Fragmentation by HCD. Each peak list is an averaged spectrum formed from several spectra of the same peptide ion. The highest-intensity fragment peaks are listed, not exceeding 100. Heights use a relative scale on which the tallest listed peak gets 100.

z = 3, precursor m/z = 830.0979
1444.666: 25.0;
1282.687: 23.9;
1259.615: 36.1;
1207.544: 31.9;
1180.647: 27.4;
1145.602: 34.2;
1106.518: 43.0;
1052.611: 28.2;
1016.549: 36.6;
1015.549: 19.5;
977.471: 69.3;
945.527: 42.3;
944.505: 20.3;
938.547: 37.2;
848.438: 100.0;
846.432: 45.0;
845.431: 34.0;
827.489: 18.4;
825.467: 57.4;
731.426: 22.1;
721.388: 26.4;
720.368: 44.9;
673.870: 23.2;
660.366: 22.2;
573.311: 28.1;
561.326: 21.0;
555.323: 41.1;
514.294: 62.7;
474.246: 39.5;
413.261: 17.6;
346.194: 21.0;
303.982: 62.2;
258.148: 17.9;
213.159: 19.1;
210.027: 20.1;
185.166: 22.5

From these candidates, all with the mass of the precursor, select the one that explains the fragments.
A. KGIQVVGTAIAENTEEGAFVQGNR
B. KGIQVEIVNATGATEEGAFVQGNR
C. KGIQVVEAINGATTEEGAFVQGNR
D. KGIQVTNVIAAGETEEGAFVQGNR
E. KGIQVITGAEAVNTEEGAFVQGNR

KGIQVVEAINGATTEEGAFVQGNR, listed as C.

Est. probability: 99%
Fragment assignments:
346.194 y3
413.261 b8²⁺
474.246 y4
555.323 b11²⁺
573.311 y5
720.368 y6
825.467 b8
848.438 y8
938.547 b9
977.471 y9
1052.611 b10
1106.518 y10
1180.647 b12
1207.544 y11